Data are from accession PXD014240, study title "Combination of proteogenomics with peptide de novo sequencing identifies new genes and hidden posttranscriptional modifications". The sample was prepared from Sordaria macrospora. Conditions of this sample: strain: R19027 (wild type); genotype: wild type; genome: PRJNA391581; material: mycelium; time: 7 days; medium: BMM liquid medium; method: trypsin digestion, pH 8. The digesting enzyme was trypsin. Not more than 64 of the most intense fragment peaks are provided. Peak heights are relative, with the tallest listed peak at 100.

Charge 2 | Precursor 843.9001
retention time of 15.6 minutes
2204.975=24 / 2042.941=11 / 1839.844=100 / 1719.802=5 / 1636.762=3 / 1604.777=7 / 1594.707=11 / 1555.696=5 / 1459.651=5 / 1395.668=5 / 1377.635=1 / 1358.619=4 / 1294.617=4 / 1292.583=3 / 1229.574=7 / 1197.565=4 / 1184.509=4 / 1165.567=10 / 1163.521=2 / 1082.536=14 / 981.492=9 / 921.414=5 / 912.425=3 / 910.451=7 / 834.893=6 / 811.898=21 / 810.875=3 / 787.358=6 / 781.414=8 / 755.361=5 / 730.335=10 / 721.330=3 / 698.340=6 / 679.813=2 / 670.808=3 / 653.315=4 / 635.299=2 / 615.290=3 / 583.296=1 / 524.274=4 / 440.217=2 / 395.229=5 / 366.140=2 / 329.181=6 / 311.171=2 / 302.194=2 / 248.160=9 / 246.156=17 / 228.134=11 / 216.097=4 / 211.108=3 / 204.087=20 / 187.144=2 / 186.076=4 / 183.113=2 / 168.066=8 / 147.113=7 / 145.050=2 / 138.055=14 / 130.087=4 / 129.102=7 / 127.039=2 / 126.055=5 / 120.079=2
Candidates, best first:
* INTEM(ox)TAEKEEFTK, 99%
Error: +2.3 ppm
Explained intensity: 45%
Cleavages seen: 13 of 13
Organism: Sordaria macrospora
What each peak is:
147.113 y1
248.160 y2
395.229 y3
524.274 y4
653.315 y5
781.414 y6
910.451 y7
981.492 y8
1082.536 y9
1229.574 y10
615.290 y10++
1358.619 y11
679.813 y11++
1459.651 y12
730.335 y12++
787.358 y13++
228.134 b2
329.181 b3
1163.521 b10
1292.583 b11
129.102 y1-H2O
130.087 y1-NH3
635.299 y5-H2O
1165.567 y10-CH4SO
1294.617 y11-CH4SO
670.808 y11-H2O++
1395.668 y12-CH4SO
698.340 y12-CH4SO++
721.330 y12-H2O++
1555.696 y13-H2O
755.361 y13-CH4SO++
211.108 b2-NH3
311.171 b3-H2O
440.217 b4-H2O
811.898 precursor-CH4SO++
834.893 precursor-H2O++
120.079 immonium F